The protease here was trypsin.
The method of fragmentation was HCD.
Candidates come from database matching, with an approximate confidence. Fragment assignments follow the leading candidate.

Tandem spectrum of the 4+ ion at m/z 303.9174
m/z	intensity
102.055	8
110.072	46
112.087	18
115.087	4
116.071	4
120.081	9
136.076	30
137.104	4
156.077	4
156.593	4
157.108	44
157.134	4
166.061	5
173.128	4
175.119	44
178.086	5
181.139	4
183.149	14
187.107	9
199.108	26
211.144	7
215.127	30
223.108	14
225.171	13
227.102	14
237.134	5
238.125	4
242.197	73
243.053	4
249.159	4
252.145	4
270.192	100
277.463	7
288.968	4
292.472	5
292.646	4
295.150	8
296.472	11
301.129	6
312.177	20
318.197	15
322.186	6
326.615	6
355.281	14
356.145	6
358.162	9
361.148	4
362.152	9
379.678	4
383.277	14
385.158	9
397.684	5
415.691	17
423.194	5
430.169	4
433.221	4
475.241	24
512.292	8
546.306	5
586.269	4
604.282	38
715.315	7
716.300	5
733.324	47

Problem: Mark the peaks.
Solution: y1 +R (175.119), y2 +H (312.177), y2^2 (156.593), y3 +Y (475.241), y3^2 (238.125), y4 +E (604.282), y5 +E (733.324), y6^2 +P (415.691), y6^3 (277.463), b2 +RL (270.192), b3 +L (383.277), y1-H2O (157.108), y2-NH3 (295.150), y4-H2O (586.269), y5-H2O (715.315), y5-NH3 (716.300), y5-H2O^2 (358.162), a2 (242.197), a3 (355.281), LP-CO internal (183.149), PE-CO internal (199.108), LP internal (211.144), PE internal (227.102), YH internal (301.129), PEE internal (356.145), EYH internal (430.169), Imm-E (102.055), Imm-H (110.072), Imm-R-NH3 (112.087), Imm-Y (136.076)

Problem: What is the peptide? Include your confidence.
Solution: RLLPEEYHR 99%

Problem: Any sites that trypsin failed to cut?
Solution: Yes, 1: after R1.

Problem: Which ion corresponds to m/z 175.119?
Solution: Identity of m/z 175.119: y1 - the last residue (R), charge 1+.

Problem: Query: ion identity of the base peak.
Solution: The signal at m/z 270.192 is annotated b2: the first 2 residues (RL), charge 1+.